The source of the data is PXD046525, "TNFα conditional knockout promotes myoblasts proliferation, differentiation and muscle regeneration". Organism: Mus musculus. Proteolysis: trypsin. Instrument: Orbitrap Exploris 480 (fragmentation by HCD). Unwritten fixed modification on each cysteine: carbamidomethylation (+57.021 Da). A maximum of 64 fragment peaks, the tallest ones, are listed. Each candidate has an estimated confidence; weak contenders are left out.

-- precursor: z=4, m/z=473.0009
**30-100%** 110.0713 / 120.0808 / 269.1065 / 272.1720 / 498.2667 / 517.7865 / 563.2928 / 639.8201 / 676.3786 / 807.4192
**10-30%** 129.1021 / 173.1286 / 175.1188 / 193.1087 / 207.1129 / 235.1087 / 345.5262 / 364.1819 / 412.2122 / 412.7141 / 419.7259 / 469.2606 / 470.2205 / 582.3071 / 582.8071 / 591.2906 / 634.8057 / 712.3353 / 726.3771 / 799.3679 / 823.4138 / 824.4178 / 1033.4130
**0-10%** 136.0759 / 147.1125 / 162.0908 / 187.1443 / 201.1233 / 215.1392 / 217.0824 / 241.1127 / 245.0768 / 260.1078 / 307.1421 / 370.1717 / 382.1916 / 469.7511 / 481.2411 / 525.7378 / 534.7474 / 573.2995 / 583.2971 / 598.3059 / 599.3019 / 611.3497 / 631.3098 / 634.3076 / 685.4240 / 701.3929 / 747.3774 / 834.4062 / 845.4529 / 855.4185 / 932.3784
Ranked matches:
- KPSNALDEPVSHWRPR (very high)
Modified residues: none
Elemental formula: C83H129N27O24
Monoisotopic mass: 1887.9704 Da
Taxon: Mus musculus
Residues the ladder does not order: K1-A5, S11-R14
Matched peaks: imm(H) (110.0713), y1 (175.1188), y2 (272.1720), y8+++ (345.5262), internal PSNA (370.1717), y6++ (419.7259), y7++ (469.2606), b5-NH3 (481.2411), b5 (498.2667), y8++ (517.7865), y9-H2O++ (573.2995), y9++ (582.3071), y9++ M+1 (582.8071), b6 (611.3497), y10-NH3++ (631.3098), y10++ (639.8201), b7 (726.3771), y14-H2O++ (823.4138), b8 (855.4185)
Looks chimeric with: HMLPSGFR, charge 2, m/z 472.74; its peaks: b2 (269.1065), b3 (382.1916), y5 (563.2928), y6 (676.3786), y7 (807.4192)